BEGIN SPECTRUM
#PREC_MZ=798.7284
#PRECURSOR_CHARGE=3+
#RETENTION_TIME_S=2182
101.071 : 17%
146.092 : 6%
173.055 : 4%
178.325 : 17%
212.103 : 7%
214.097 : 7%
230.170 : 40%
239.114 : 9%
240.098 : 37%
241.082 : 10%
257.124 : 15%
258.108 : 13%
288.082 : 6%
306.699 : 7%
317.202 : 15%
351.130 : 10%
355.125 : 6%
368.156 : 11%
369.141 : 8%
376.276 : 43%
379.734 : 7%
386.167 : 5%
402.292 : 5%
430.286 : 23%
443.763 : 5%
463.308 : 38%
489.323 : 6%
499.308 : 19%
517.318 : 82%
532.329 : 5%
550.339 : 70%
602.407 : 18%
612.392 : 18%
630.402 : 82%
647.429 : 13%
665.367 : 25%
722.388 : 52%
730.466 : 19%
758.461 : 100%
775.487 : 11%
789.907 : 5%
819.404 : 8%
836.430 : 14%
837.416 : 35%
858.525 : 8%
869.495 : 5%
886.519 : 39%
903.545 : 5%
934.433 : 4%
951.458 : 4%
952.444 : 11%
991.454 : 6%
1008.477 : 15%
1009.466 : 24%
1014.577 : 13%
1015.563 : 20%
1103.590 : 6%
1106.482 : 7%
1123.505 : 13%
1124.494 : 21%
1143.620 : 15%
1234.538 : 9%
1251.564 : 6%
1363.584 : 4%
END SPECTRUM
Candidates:
  (+229.16)-SLSLQQQQ(+0.98)QDGDNGDSSK(+229.16), 45%
  (+229.16)-SLSLQQQ(+0.98)QQDGDNGDSSK(+229.16), 45%
The peaks do not settle the modification site.
Organism: Mus musculus; Observed mass: 2393.163 Da
Assigned peaks (top candidate):
758.461 → b5
517.318 → b3
630.402 → b4
550.339 → y3
722.388 → y5
376.276 → y1
230.170 → intact tag
886.519 → b6
463.308 → y2
665.367 → y4
430.286 → b2
730.466 → a5
499.308 → b3-H2O
602.407 → a4
612.392 → b4-H2O
101.071 → Q immonium
1143.620 → b8
1008.477 → y8
257.124 → internal QQ
317.202 → b1
836.430 → y6
1014.577 → b7
1123.505 → y9
258.108 → internal QQ(+0.98)
1234.538 → y10-NH3
858.525 → a6
819.404 → y6-NH3
1106.482 → y9-NH3
288.082 → internal DGD
1251.564 → y10
991.454 → y8-NH3
489.323 → a3
386.167 → internal QQQ(+0.98)
869.495 → b6-NH3
532.329 → y3-H2O
402.292 → a2
951.458 → y7
1363.584 → y11-NH3
934.433 → y7-NH3
173.055 → internal DG

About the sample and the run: Taxon: Mus musculus. enzyme=trypsin. Spectrometer: Orbitrap Fusion Lumos.